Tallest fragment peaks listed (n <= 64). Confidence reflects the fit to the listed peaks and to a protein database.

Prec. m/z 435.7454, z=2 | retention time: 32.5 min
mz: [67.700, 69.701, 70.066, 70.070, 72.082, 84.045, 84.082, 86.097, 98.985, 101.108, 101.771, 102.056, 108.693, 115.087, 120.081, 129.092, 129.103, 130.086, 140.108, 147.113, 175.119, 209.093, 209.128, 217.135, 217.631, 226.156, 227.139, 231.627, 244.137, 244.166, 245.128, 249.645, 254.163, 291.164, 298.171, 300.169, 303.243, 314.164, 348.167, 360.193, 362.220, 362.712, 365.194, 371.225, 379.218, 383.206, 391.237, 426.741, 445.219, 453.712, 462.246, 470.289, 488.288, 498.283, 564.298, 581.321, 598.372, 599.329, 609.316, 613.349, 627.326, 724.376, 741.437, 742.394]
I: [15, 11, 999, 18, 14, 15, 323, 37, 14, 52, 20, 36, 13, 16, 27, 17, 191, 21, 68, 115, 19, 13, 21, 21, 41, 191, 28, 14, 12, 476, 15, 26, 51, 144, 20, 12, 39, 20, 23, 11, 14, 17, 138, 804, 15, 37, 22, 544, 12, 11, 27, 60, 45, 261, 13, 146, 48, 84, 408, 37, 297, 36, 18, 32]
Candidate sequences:
1. EPRPFPK [98%]
Modifications: none | Molecular formula: C41H63N11O10 | Cleavages seen: 5 of 6 | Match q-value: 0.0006 | Source protein: Thymidylate synthase (TYMS, P04818) | Location: 272-278 | Organism: Homo sapiens | Measured neutral mass: 869.476 Da | Order not shown by the fragments: P2-R3
Annotated peaks:
- 70.07: immonium P
- 371.23: y6²⁺
- 426.74: p-H2O²⁺
- 244.17: y2
- 609.32: b5-H2O
- 84.08: immonium K-NH3
- 627.33: b5
- 498.28: internal-PRPF
- 226.16: y2-H2O
- 129.10: y1-H2O
- 365.19: b3-H2O
- 147.11: y1
- 599.33: a5
- 101.11: immonium K
- 254.16: internal-PR
- 488.29: y4
- 383.21: b3
- 724.38: b6
- 102.06: a1
- 227.14: y2-NH3
- 120.08: immonium F
- 462.25: b4-H2O
- 391.24: y3
- 217.14: internal-PF-CO
- 130.09: y1-NH3
- 314.16: b5²⁺
- 741.44: y6
- 362.71: y6-NH3²⁺
- 84.05: immonium E-H2O
- 245.13: internal-PF
- 231.63: b4-H2O²⁺
- 209.09: b2-H2O

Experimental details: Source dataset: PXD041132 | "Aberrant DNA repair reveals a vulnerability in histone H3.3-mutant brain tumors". The sample is from Homo sapiens. The study asks how pediatric glioma histone H3.3 mutations (K27M, G34R, G34V) affect histone modifications alongside aberrant DNA repair. U2OS cells expressing SNAP-tagged wild-type or mutant H3.3 were extracted, and histone bands were profiled for post-translational modifications by label-free LC-MS/MS, with solvent blanks included. The sample: strain: U2OS; material: cells (histone gel bands from total extract). The peptides come from proteins digested with trypsin. The mass spectrometer used was Q Exactive HF, with HCD as the fragmentation method.